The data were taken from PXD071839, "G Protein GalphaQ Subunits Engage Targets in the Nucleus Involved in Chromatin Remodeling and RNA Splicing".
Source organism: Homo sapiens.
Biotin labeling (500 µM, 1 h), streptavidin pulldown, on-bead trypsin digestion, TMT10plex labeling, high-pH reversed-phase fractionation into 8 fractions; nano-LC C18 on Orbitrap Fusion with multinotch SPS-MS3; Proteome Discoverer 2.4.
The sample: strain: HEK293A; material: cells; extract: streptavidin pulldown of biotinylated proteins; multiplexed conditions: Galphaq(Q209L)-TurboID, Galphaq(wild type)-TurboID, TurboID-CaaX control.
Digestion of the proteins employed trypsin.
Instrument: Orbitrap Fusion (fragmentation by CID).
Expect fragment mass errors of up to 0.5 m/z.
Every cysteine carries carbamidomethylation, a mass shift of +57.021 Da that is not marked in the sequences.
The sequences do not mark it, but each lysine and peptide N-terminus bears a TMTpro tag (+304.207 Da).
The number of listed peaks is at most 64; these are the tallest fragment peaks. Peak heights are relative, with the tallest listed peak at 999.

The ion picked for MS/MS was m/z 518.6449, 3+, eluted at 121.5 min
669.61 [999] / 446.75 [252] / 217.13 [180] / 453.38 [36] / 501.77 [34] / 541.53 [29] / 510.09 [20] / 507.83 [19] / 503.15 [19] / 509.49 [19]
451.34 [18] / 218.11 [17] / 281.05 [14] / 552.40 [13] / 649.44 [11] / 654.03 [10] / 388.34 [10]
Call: GMGELLPTK (0.90)
Theoretical neutral mass: 1552.9144 Da | Precursor error: -1.0 ppm | Share of listed intensity explained: 4% | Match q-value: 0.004 | From protein: Pumilio homolog 2 (PUM2, Q8TB72) | Species: Homo sapiens | Residues the ladder does not order: G1-L6, T8-K9
Annotated peaks: 453.38 -> b6++, 501.77 -> b7++